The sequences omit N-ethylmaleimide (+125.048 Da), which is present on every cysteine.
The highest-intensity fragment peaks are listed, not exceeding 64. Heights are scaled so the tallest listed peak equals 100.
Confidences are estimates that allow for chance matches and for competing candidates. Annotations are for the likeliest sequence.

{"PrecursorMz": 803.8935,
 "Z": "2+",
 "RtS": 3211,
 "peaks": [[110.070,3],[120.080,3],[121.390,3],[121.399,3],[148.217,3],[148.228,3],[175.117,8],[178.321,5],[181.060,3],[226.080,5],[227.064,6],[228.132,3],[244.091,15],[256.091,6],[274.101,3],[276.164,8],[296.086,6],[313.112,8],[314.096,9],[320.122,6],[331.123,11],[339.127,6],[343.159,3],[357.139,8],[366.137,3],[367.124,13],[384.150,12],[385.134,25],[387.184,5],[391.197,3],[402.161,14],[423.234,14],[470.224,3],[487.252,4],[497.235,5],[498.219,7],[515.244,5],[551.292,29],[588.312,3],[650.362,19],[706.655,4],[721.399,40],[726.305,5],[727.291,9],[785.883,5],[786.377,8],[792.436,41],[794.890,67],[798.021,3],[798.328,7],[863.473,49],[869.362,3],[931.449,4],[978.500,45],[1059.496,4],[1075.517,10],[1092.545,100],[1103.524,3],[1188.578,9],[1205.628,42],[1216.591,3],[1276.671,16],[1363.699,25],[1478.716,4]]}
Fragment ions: immonium F = 120.080 | y1 = 175.117 | b2-H2O = 226.080 | b2-NH3 = 227.064 | int. LN = 228.132 | b2 = 244.091 | int. DSA-H2O = 256.091 | int. DSA = 274.101 | y2 = 276.164 | b3-H2O = 313.112 | b3-NH3 = 314.096 | b3 = 331.123 | int. LND = 343.159 | b4-H2O = 384.150 | b4-NH3 = 385.134 | int. DSAL = 387.184 | b4 = 402.161 | y3 = 423.234 | a5 = 487.252 | b5-H2O = 497.235 | b5-NH3 = 498.219 | b5 = 515.244 | y4 = 551.292 | y5 = 650.362 | y6 = 721.399 | b7-H2O = 726.305 | b7-NH3 = 727.291 | y7 = 792.436 | parent-H2O 2+ = 794.890 | b8-NH3 = 798.328 | y8 = 863.473 | b9-NH3 = 869.362 | y9 = 978.500 | y10-NH3 = 1075.517 | y10 = 1092.545 | y11 = 1205.628 | y12 = 1276.671 | y13 = 1363.699 | y14 = 1478.716
Top candidate: QDSALNDAAAVQFTR (confidence 99%)
Mods: none | Backbone bonds with an ion: 14 of 14 | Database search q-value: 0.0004 | Measured neutral mass: 1605.772 Da

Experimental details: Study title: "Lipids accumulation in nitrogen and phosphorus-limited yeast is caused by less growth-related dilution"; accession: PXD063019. Species in the dataset: Yarrowia lipolytica and Rhodotorula toruloides. Enzyme used for proteolysis: trypsin. Fragmentation was carried out by HCD.